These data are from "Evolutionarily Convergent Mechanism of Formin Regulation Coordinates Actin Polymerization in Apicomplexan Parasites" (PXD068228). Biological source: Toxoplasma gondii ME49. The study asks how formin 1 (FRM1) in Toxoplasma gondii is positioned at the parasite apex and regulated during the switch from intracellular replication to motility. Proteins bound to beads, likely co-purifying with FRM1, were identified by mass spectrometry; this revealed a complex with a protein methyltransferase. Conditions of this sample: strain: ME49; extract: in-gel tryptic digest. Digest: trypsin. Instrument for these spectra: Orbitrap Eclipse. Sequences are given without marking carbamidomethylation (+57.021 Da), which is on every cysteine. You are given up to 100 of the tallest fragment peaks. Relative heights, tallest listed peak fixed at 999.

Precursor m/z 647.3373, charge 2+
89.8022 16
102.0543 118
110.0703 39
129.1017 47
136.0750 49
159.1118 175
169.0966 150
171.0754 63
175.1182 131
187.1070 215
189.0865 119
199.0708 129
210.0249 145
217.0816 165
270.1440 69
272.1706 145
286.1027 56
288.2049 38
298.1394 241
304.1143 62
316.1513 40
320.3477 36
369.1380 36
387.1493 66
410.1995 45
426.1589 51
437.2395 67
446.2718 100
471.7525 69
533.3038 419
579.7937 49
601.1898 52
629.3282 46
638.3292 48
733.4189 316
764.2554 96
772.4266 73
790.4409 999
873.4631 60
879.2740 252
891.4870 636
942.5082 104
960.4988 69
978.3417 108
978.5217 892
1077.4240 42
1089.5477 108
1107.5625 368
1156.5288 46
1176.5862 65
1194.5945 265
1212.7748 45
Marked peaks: 175.1182 y1 +R, 288.2049 y2 +I, 446.2718 y4 +SA, 533.3038 y5 +S, 733.4189 y7 +SL, 790.4409 y8 +G, 891.4870 y9 +T, 978.5217 y10 +S, 1107.5625 y11 +E, 1194.5945 y12 +S, 187.1070 b2 +VS, 316.1513 b3 +E, 772.4266 y8-H2O, 437.2395 y9-H2O^2, 1089.5477 y11-H2O, 1176.5862 y12-H2O, 169.0966 b2-H2O, 298.1394 b3-H2O, 159.1118 a2, 638.3292 parent-H2O^2, 171.0754 int(ST-H2O), 189.0865 int(ST), 199.0708 int(SE-H2O), 217.0816 int(SE), 286.1027 int(SES-H2O), 304.1143 int(SES), 102.0543 immonium E
Proposed sequence: VSESTGSLSSAIR (very high, 99%)
Intensity explained: 77%; Cleavages seen: 10 of 12; Source protein: Bacterial alpha-2-macroglobulin MG10 domain-containing protein (TGME49_288000, S8EWM8); Precursor neutral mass: 1292.660 Da